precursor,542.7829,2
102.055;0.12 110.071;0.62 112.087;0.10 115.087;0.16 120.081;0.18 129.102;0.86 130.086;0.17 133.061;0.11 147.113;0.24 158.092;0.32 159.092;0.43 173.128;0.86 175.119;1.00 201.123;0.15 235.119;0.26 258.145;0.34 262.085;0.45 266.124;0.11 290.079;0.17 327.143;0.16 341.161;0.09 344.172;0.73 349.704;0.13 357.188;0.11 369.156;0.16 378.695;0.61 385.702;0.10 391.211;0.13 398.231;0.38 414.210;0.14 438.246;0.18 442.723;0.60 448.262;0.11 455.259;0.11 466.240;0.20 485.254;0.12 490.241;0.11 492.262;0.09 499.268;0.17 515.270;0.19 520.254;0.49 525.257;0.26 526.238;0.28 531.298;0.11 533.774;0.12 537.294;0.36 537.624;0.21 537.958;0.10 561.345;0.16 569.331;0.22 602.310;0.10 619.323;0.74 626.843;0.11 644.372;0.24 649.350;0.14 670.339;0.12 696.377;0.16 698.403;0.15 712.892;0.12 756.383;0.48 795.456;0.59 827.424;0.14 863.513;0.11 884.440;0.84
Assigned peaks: 175.119 y1, 173.128 a2, 884.440 y8, 619.323 y5, 110.071 imm H, 378.695 y6²⁺, 442.723 y8²⁺, 520.254 y4, 756.383 y6, 258.145 b3, 158.092 y1-NH3, 466.240 b5, 438.246 a5, 499.268 y9²⁺, 201.123 b2, 827.424 y7, 414.210 y7²⁺, 391.211 y3, 102.055 imm E, 533.774 prec-H2O²⁺, 266.124 int. GAH, 112.087 imm R-NH3
Leading candidate: SLGAHVEICR [99%]
Molecular formula: C45H77N15O14S
Monoisotopic mass: 1083.5495 Da
Precursor mass error: +1.6 ppm
Explained intensity: 48%
Protein's organism: Akkermansia muciniphila
Order taken from the database: I8-C9

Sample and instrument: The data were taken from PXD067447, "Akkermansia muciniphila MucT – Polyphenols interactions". Organism: Akkermansia muciniphila ATCC BAA-835. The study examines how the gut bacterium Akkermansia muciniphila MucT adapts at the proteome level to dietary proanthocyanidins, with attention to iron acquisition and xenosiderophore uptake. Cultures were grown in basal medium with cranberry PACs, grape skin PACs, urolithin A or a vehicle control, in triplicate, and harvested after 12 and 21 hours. Sample details: strain: MucT (ATCC BAA-835); material: cells; medium: basal medium; treatment: vehicle control; time: 12 h. Cleaved with trypsin. Recorded with HCD fragmentation (instrument: Orbitrap Exploris 480).